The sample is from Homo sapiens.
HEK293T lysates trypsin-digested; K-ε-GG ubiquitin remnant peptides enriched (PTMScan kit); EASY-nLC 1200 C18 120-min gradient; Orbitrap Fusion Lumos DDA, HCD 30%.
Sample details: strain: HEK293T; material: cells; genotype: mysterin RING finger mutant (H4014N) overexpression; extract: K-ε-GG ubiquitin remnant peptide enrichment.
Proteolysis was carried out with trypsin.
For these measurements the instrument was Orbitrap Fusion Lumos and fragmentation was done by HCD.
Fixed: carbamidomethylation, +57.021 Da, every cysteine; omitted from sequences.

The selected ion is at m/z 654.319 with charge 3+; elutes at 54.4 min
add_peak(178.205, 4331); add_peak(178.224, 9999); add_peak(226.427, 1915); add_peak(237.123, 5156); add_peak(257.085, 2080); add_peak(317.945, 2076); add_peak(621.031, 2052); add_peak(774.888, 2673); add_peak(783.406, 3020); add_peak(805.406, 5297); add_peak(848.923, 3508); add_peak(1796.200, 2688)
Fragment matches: 783.406 (y7), 805.406 (y13++), 848.923 (y14++ +S), 237.123 (a2)
Candidate: TYSPK(+114.04)CDLVLDAAHEK
Match confidence: 0.60
Observed mass: 1959.935 Da